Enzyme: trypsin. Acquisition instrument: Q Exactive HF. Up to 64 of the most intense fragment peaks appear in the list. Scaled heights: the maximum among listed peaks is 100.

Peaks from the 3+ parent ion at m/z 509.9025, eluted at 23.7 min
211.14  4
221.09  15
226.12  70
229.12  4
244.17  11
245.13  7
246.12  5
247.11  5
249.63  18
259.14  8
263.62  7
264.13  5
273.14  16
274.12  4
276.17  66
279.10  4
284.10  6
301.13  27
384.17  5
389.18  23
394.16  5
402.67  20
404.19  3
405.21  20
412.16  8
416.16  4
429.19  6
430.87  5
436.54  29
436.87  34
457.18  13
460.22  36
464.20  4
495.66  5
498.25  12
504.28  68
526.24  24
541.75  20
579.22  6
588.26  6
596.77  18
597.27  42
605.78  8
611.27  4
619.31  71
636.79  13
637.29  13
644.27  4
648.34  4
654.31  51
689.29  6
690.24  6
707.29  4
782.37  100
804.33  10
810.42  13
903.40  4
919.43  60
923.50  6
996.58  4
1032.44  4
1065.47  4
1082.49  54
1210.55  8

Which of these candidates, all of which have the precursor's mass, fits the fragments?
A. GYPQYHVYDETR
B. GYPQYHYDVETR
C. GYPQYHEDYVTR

The answer is B, GYPQYHYDVETR. Totals of matched b and y ions: 11 for A, 13 for B and 10 for C.

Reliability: 0.99
What each peak is: 276.17 y2, 405.21 y3, 504.28 y4, 619.31 y5, 782.37 y6, 919.43 y7, 460.22 y7 2+, 1082.49 y8, 541.75 y8 2+, 1210.55 y9, 605.78 y9 2+, 654.31 y10 2+, 436.54 y10 3+, 221.09 b2, 259.14 y2-NH3, 1065.47 y8-NH3, 596.77 y9-H2O 2+, 597.27 y9-NH3 2+, 226.12 internal-PQ, 229.12 internal-VE, 273.14 internal-YH-CO, 279.10 internal-YD, 301.13 internal-YH, 389.18 internal-YPQ, 416.16 internal-HYD, 429.19 internal-QYH, 464.20 internal-YHY, 526.24 internal-PQYH, 579.22 internal-YHYD, 804.33 internal-PQYHYD, 436.87 y10 3+ iso1